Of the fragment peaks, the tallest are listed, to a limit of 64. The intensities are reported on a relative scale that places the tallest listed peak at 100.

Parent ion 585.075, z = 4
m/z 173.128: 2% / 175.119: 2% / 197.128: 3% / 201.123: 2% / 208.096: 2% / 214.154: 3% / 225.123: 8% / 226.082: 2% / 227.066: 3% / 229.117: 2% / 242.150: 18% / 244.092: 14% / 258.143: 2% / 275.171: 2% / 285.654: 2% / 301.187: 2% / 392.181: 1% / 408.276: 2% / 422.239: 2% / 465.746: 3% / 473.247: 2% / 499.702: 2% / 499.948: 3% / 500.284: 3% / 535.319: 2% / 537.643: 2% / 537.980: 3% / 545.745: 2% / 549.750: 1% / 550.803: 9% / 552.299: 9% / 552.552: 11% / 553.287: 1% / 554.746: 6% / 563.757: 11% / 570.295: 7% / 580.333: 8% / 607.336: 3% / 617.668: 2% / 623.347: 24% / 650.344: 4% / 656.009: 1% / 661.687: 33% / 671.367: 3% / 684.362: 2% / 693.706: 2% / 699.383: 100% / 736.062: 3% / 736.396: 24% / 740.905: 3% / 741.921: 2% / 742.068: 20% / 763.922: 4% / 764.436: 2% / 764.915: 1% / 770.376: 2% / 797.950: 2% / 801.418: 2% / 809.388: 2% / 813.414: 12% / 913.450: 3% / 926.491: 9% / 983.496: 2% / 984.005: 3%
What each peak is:
y1 +R	175.119
y5	473.247
y6 +P	570.295
y6 2+	285.654
y9 2+ +GFR	465.746
y11 2+ +GL	550.803
y12 2+ +I	607.336
y13 2+ +Q	671.367
y14 3+ +R	499.948
y15 3+ +L	537.643
y16 3+ +Q	580.333
y17 3+ +E	623.347
y18 3+ +D	661.687
y19 3+ +I	699.383
y20 3+ +Q	742.068
b2 +LQ	242.150
y6-H2O	552.299
y9-NH3	913.450
y14-NH3 2+	740.905
b2-NH3	225.123
a2	214.154
internal ID-CO	201.123
internal ID	229.117
y14 3+ 13C	500.284
y15 3+ 13C	537.980
Possible identities:
1) LQIDEQLRQIGLGFRPPGSGR | 99%
PTMs: none
Monoisotopic mass: 2336.2713 Da
Explained intensity: 64%
Protein match: FMR1 autosomal homolog 2 (Fxr2, A0A991EKZ2)
Residues: 454-474
Organism: Mus musculus
Precursor neutral mass: 2336.271 Da
Residues whose order the peaks leave open: G11-L12, G13-R15, P17-G20
Apparently also in the isolation window: DQIYDIFQK, 2+, precursor 585.30. Ions: b2 244.092, y2 275.171, y3 422.239, y4 535.319, y6 813.414, y7 926.491

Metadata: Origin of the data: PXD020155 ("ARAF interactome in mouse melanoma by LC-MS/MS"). Sample source (organism): Mus musculus. Sample conditions: strain: NRAS-mutated mouse melanoma cells; material: cultured melanoma cells; medium: HAM F-12 with 10% fetal bovine serum; extract: anti-ARAF immunoprecipitation, on-bead tryptic digest. Digest: trypsin. Instrument: Q Exactive HF-X, HCD.